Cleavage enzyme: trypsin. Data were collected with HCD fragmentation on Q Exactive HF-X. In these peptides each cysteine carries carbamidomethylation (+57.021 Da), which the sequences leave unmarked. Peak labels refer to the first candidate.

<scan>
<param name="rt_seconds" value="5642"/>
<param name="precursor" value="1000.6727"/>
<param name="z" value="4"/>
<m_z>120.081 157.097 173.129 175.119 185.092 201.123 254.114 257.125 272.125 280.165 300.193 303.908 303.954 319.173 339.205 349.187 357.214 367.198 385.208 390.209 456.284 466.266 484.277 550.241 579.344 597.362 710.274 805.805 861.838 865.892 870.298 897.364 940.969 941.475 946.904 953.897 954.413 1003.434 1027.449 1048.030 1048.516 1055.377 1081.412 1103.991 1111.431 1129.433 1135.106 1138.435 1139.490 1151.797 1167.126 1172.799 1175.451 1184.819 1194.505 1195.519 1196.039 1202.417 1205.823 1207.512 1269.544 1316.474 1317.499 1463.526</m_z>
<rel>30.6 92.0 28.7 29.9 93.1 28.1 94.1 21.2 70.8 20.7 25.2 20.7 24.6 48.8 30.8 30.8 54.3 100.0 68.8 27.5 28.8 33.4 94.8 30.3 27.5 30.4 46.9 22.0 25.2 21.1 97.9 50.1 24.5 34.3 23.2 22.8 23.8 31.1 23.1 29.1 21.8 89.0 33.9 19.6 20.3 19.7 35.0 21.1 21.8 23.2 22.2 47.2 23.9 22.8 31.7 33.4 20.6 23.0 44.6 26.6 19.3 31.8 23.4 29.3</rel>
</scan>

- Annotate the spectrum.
  y1 +R 175.119; y3 +GS 319.173; y4 +A 390.209; y5 +C 550.241; y6 +C 710.274; y7 +C 870.298; y9 +GQ 1055.377; y10 +M(+15.99) 1202.417; y11 +N 1316.474; y12 +F 1463.526; y13(2+) +F 805.805; y28(3+) 1111.431; y29(3+) +A 1135.106; y30(3+) +L 1172.799; y31(3+) +V 1205.823; b2 +SP 185.092; b3 +S 272.125; b4 +I 385.208; b5 +V 484.277; b6 +L 597.362; b3-H2O 254.114; b4-H2O 367.198; b5-H2O 466.266; b6-H2O 579.344; a2 157.097; a4 357.214; a5 456.284; int(SI-CO) 173.129; int(SI) 201.123; int(SIV) 300.193; F immonium 120.081

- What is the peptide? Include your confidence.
  SPSIVLADADMEHAVDQCHEALFFNM(+15.99)GQCCCAGSR
ID confidence: 99%
Alternative assignments: -